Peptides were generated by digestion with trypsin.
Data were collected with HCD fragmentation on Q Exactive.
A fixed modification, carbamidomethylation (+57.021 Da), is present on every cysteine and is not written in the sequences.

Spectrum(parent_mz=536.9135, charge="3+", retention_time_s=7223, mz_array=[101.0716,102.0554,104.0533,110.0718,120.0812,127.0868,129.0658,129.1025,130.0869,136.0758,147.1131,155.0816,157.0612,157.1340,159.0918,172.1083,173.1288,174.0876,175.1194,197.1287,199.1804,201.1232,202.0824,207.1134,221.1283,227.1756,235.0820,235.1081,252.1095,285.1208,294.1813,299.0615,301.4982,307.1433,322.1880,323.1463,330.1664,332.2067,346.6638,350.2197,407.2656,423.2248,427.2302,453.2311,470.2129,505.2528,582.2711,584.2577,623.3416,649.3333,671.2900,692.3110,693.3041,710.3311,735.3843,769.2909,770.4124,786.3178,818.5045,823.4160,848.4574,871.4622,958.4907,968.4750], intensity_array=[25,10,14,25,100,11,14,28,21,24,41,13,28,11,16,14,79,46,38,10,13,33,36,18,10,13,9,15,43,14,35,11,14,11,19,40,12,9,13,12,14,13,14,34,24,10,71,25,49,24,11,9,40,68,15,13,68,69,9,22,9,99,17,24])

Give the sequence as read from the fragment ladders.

The neutral mass is 1607.719 Da for the 3+ precursor at m/z 536.9135.

The y series is read from the C-terminus and starts from water plus a proton (19.018):
y1 175.1194: +156.1016 = R
y2 322.1880: +147.0686 = F
y3 453.2311: +131.0431 = M
y4 582.2711: +129.0400 = E
y5 710.3311: +128.0600 = Q
y6 823.4160: +113.0849 = L/I
Final y -> MH+: 785.31 = a gap that this step does not resolve

Series: b; read from: N-terminus; start: a proton (1.007):
b2 252.1095: +251.1022 = possibly H + N
b3 323.1463: +71.0368 = A
b4 470.2129: +147.0666 = F
b5 584.2577: +114.0448 = N
b6 671.2900: +87.0323 = S
b7 786.3178: +115.0278 = D

These steps get as far as {251.1022}AFNSDLQEMFR, leaving the gaps open. Any L could be I.

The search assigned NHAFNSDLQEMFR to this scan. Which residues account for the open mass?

NH weighs 251.102, for the gap of 251.1022.
The peptide's calculated mass is 1607.715 Da.

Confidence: 0.99
Peak annotations: 101.0716 is immonium Q | 102.0554 is immonium E | 104.0533 is immonium M | 110.0718 is immonium H | 120.0812 is immonium F | 174.0876 is NS-CO internal | 175.1194 is y1 | 202.0824 is NS internal | 235.0820 is b2-NH3 | 252.1095 is b2 | 322.1880 is y2 | 323.1463 is b3 | 346.6638 is y5-H2O^2+ | 453.2311 is y3 | 470.2129 is b4 | 582.2711 is y4 | 584.2577 is b5 | 671.2900 is b6 | 693.3041 is y5-NH3 | 710.3311 is y5 | 769.2909 is b7-NH3 | 786.3178 is b7 | 823.4160 is y6